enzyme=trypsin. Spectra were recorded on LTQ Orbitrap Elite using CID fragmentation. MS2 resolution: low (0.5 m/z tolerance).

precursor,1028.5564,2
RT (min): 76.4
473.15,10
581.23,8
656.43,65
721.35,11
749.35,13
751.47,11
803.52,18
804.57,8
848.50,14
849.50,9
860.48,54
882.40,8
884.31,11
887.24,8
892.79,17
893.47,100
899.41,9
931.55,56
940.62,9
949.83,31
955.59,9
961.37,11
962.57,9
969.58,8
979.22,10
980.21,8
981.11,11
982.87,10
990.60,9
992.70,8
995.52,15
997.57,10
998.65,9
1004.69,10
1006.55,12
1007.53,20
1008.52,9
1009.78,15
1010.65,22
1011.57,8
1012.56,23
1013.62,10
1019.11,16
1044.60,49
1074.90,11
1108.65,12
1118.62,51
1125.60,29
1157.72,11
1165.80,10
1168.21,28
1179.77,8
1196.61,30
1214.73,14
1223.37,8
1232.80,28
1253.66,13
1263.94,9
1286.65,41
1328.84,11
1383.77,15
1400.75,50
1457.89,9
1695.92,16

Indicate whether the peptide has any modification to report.
No, none.

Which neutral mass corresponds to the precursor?
2055.098 Da, the result of (m/z minus 1.00728) times 2.

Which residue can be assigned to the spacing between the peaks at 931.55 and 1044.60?
They sit 113.05 apart, and that matches leucine or isoleucine (L/I) (residue mass 113.08).

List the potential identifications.
GVEEALENGIIAGFPVVDVK
Match probability: 99%
Other contenders: none

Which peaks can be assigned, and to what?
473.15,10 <?>
581.23,8 <b6-H2O>
656.43,65 <y6>
721.35,11 <?>
749.35,13 <?>
751.47,11 <?>
803.52,18 <y7>
804.57,8 <y7 isotope>
848.50,14 <?>
849.50,9 <?>
860.48,54 <y8>
882.40,8 <b9-NH3>
884.31,11 <?>
887.24,8 <?>
892.79,17 <?>
893.47,100 <?>
899.41,9 <b9>
931.55,56 <y9>
940.62,9 <?>
949.83,31 <?>
955.59,9 <?>
961.37,11 <?>
962.57,9 <?>
969.58,8 <?>
979.22,10 <?>
980.21,8 <?>
981.11,11 <?>
982.87,10 <?>
990.60,9 <?>
992.70,8 <?>
995.52,15 <b10-NH3>
997.57,10 <?>
998.65,9 <?>
1004.69,10 <?>
1006.55,12 <?>
1007.53,20 <?>
1008.52,9 <?>
1009.78,15 <?>
1010.65,22 <?>
1011.57,8 <?>
1012.56,23 <b10>
1013.62,10 <b10 isotope>
1019.11,16 <?>
1044.60,49 <y10>
1074.90,11 <?>
1108.65,12 <b11-NH3>
1118.62,51 <?>
1125.60,29 <b11>
1157.72,11 <y11>
1165.80,10 <?>
1168.21,28 <?>
1179.77,8 <?>
1196.61,30 <b12>
1214.73,14 <y12>
1223.37,8 <?>
1232.80,28 <?>
1253.66,13 <b13>
1263.94,9 <?>
1286.65,41 <?>
1328.84,11 <y13>
1383.77,15 <b14-NH3>
1400.75,50 <b14>
1457.89,9 <y14>
1695.92,16 <b17>

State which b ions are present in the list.
b9, b10, b11, b12, b13, b14 and b17.

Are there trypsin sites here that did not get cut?
No missed cleavages.

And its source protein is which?
Elongation factor G (fusA, A0A1E7YXP9), residues 551 to 570.

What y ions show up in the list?
y6, y7, y8, y9, y10, y11, y12, y13 and y14.